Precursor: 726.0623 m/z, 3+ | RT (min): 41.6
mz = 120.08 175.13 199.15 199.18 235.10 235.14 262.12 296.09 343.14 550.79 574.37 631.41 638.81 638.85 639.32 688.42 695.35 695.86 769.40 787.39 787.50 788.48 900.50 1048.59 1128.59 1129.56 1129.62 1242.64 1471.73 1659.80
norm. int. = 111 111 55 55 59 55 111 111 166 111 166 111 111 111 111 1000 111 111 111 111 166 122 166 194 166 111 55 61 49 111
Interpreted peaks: y6 at 688.42, y7 at 787.50, y9 at 1048.59, y11^2+ at 638.85, b5 at 574.37, b8 at 900.50, b10 at 1128.59, b11 at 1242.64, b12^2+ at 695.35, b13-17 at 1471.73, b15-17 at 1659.80, immonium F at 120.08
Sequence: IPIHLPNDPMNFVGMLLVR
P(correct): 0.90
Molecular formula: C100H162N26O24S2 | Monoisotopic mass: 2175.1697 Da | Precursor mass error: -2.1 ppm | Cleavages seen: 6 of 18 | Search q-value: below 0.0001 | Precursor neutral mass: 2175.165 Da | Order not shown by the fragments: I1-L5, P6-D8, P9-M10, G14-R19

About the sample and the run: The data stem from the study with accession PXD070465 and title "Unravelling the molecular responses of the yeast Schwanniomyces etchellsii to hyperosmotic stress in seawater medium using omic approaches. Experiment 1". Sample details: organism: Schwanniomyces etchellsii; strain: CECT 11406; material: yeast cells. Digestion: trypsin. Acquisition was done on TripleTOF 6600+.